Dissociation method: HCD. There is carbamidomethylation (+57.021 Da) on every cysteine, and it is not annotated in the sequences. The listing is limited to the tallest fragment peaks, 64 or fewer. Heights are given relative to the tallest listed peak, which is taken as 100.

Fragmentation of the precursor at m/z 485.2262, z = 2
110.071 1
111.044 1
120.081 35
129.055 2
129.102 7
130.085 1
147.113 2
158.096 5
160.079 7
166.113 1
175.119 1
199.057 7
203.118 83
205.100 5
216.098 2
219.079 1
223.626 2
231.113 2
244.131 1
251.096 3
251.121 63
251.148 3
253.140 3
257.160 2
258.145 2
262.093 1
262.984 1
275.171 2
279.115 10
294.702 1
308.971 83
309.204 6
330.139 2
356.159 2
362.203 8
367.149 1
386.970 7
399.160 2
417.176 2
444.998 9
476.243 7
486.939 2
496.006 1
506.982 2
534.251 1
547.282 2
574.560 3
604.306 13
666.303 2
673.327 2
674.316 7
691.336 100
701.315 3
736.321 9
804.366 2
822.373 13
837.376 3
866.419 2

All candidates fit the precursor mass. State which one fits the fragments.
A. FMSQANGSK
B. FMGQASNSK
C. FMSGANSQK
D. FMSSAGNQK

C, i.e. FMSGANSQK. Series b and y, matched ions: 7 for A, 5 for B, 9 for C and 6 for D.

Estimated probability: 0.99
What each peak is: 147.113 y1; 275.171 y2; 362.203 y3; 476.243 y4; 547.282 y5; 604.306 y6; 691.336 y7; 822.373 y8; 279.115 b2; 129.102 y1-H2O; 130.085 y1-NH3; 257.160 y2-H2O; 258.145 y2-NH3; 673.327 y7-H2O; 674.316 y7-NH3; 804.366 y8-H2O; 251.121 a2; 216.098 int SQ; 219.079 int MS; 330.139 int NSQ; 120.081 immonium F